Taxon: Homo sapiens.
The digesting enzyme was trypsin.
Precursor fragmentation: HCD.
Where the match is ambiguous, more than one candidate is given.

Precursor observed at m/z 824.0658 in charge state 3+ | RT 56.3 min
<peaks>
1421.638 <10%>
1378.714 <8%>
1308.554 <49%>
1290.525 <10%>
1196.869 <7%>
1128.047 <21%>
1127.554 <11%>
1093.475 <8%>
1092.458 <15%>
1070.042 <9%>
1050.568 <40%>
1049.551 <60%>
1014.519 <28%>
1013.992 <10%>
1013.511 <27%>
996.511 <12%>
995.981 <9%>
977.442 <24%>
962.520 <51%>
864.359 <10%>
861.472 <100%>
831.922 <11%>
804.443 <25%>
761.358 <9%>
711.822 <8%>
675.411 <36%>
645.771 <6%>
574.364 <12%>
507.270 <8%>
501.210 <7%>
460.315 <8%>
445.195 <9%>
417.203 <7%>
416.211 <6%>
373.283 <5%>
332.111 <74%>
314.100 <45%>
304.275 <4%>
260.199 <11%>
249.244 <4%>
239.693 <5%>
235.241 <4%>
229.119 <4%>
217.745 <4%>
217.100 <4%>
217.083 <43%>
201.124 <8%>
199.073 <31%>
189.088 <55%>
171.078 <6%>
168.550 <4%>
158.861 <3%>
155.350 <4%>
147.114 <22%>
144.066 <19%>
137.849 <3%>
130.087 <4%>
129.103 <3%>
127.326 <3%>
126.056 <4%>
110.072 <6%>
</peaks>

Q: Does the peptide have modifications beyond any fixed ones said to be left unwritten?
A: No modifications to list.

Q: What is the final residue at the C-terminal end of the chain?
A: Lysine, symbol K.

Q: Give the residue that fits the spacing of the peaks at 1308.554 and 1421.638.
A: The residue mass of leucine or isoleucine (L/I) is 113.084, which matches the gap of 113.084.

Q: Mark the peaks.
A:
y1 +K: 147.11
y2 +I: 260.20
y3 +L: 373.28
y4 +S: 460.32
y5 +N: 574.36
y6 +T: 675.41
y7 +E: 804.44
y8 +G: 861.47
y9 +T: 962.52
y10 +S: 1049.55
y13 +SEL: 1378.71
y15 2+ +HF: 831.92
y18 2+ +DTF: 1013.51
y19 2+ +L: 1070.04
y20 2+ +D: 1127.55
b2 +DT: 217.08
b3 +D: 332.11
b4 +L: 445.20
b9: 1092.46
b11 +SE: 1308.55
b12 +L: 1421.64
y1-H2O: 129.10
y1-NH3: 130.09
b2-H2O: 199.07
b3-H2O: 314.10
b11-H2O: 1290.53
b11-H2O 2+: 645.77
a2: 189.09
a4: 417.20
int LS: 201.12
int DL: 229.12
int DTFH: 501.21
immonium H: 110.07
y20 2+ M+1: 1128.05

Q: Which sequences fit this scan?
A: DTDLDTFHFSELSTGETNSLIK
Certainty: secure
Runners-up: none found

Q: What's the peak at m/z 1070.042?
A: Ion: y19 2+. m/z: 1070.042. Corresponds to the last 19 residues (LDTFHFSELSTGETNSLIK), charge 2+.